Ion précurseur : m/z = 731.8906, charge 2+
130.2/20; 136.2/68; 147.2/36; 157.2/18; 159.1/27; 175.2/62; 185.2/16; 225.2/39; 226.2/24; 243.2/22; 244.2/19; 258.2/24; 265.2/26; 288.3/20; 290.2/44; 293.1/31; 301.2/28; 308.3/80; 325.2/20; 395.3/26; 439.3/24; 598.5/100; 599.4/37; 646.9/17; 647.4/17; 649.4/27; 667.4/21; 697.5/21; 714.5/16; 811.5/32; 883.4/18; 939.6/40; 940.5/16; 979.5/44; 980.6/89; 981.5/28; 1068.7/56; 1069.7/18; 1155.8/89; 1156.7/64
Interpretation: AVHSEQNVPGAVVR (99%)
Theoretical neutral mass: 1461.7688 Da | Precursor mass error: -1.5 ppm | Bonds covered: 8 of 13 | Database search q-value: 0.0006 | Taxon: Apis mellifera
Fragment matches:
175.2	y1 +R
598.5	y6
697.5	y7 +V
811.5	y8 +N
939.6	y9 +Q
1068.7	y10 +E
1155.8	y11 +S
646.9	y12++ +H
308.3	b3 +AVH
395.3	b4 +S
157.2	y1-H2O
290.2	b3-H2O
599.4	y6 isotope
940.5	y9 isotope
1069.7	y10 isotope
1156.7	y11 isotope

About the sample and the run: Sample origin: Apis mellifera. The sample: material: hemocytes; extract: cell-surface tryptic shaving peptides. Proteins were subjected to digestion with trypsin. Fragmentation was carried out by HCD, with Orbitrap Exploris 240 as the instrument. Expect fragment mass errors of up to 0.5 m/z.